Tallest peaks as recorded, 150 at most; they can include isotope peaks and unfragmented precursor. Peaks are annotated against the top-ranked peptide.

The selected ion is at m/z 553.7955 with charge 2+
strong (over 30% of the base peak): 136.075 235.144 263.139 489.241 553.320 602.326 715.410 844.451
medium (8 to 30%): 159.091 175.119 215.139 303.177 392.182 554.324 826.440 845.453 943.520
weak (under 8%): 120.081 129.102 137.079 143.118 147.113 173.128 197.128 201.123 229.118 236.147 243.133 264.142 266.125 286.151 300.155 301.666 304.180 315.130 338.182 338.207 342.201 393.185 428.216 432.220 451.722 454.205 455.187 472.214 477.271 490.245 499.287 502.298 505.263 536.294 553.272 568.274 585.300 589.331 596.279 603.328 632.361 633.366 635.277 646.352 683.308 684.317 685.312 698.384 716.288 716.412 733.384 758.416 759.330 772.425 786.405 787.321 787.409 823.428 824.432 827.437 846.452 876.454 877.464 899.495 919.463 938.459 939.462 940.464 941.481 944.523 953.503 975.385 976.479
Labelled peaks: 136.075 [imm. Y], 137.079 [imm. Y iso1], 175.119 [y1], 201.123 [VE-CO internal], 215.139 [EI-CO internal], 229.118 [VE internal], 235.144 [a2], 236.147 [a2 iso1], 243.133 [EI internal], 263.139 [b2], 264.142 [b2 iso1], 286.151 [y2-NH3], 300.155 [LGE internal], 301.666 [y5²⁺], 303.177 [y2], 304.180 [y2 iso1], 315.130 [GEQ internal], 342.201 [VEI internal], 392.182 [b3], 393.185 [b3 iso1], 428.216 [LGEQ internal], 432.220 [y3], 472.214 [y4-NH3], 477.271 [a4], 489.241 [y4], 490.245 [y4 iso1], 505.263 [b4], 585.300 [y5-NH3], 602.326 [y5], 603.328 [y5 iso1], 698.384 [y6-NH3], 715.410 [y6], 716.412 [y6 iso1], 786.405 [b7-H2O], 787.409 [b7-H2O iso1], 826.440 [y7-H2O], 827.437 [y7-H2O iso1], 844.451 [y7], 845.453 [y7 iso1], 846.452 [y7 iso2], 943.520 [y8], 944.523 [y8 iso1]
Possible sequences:
* YVEILGEQR [very strong]
Modified residues: none | Formula: C49H79N13O16 | Error: -0.3 ppm | Explained intensity: 80% | Cleavages seen: 8 of 8 | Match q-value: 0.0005 | Observed mass: 1105.576 Da | Specificity: one end was not made by the enzyme | Residues the ladder does not order: none

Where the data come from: The study covers Homo sapiens and Mus musculus. Digestion was done with trypsin. Data acquired on Orbitrap Exploris 480.